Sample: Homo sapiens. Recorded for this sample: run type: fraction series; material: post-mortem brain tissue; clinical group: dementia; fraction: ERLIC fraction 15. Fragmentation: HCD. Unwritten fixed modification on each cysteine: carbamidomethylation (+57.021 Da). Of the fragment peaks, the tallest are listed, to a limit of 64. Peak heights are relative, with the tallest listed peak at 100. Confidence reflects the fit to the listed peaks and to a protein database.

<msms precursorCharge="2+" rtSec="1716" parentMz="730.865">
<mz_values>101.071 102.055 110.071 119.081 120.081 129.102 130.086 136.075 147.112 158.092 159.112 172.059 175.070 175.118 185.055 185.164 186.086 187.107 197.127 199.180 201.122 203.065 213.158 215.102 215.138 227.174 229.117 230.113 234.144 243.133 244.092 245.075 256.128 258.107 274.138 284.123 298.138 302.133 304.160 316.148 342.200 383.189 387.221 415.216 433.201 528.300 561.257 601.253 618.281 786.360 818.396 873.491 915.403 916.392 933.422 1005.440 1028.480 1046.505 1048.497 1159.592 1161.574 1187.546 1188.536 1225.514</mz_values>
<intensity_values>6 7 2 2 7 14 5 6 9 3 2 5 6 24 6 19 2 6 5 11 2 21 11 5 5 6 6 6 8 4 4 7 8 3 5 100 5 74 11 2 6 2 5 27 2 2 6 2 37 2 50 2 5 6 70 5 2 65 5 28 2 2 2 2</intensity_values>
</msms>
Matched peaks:
175.12 y1
304.16 y2
433.20 y3
561.26 y4
618.28 y5
818.40 y7
933.42 y8
1046.51 y9
1159.59 y10
203.07 b2
302.13 b3
415.22 b4
528.30 b5
158.09 y1-NH3
601.25 y5-NH3
915.40 y8-H2O
916.39 y8-NH3
185.06 b2-H2O
284.12 b3-H2O
175.07 a2
274.14 a3
387.22 a4
159.11 internal SV-CO
185.16 internal VI-CO
186.09 internal GQ
187.11 internal SV
199.18 internal II-CO
201.12 internal SL
213.16 internal VI
227.17 internal II
229.12 internal ID
230.11 internal QE-CO
258.11 internal QE
298.14 internal IDS-H2O
316.15 internal IDS
342.20 internal IID
101.07 Q immonium
102.06 E immonium
Rank 1: DSVIIDSLGQEER
Match probability: 99%
Elemental formula: C60H101N17O25 | Matched intensity: 84% | Bonds covered: 10 of 12 | Protein match: Phospholipid-transporting ATPase IA (ATP8A1, Q9Y2Q0) | Residues: 528-540 | Organism: Homo sapiens | Precursor neutral mass: 1459.715 Da